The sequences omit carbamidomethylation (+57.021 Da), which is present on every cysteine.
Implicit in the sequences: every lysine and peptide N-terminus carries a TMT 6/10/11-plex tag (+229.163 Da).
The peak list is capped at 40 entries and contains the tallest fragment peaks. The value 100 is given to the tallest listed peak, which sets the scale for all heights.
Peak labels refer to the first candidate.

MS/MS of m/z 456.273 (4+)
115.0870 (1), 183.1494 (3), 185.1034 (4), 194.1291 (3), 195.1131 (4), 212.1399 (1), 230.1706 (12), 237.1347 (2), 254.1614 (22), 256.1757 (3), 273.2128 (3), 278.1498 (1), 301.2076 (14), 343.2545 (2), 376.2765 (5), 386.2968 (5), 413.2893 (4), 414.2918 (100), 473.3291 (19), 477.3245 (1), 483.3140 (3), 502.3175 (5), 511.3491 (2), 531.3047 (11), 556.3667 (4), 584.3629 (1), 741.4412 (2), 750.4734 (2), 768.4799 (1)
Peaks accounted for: 376.2765 = y1, 473.3291 = y2, 301.2076 = b1, 414.2918 = b2, 511.3491 = b3, 556.3667 = y3-H3PO4, 750.4734 = y5-H3PO4, 502.3175 = y7-H3PO4²⁺, 273.2128 = a1, 386.2968 = a2, 195.1131 = int(PP), 254.1614 = int(PR), 230.1706 = tag ion
Assignment: ALPPLPRPPT[Phospho]PK - almost certain, 99%
Mods: phosphorylation on T10 | Intensity explained: 82% | Cleavages seen: 5 of 11 | Protein: NAD-dependent protein deacylase sirtuin-6 (SIRT6, Q8N6T7) | Protein's organism: Homo sapiens | Order not shown by the fragments: P4-T10

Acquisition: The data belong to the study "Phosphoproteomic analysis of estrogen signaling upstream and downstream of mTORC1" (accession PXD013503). This sample is of Homo sapiens origin. Recorded for this sample: strain: MCF-7; material: cells; mixed conditions: estrogen; estrogen plus rapamycin. What were the spectra measured on? Q Exactive.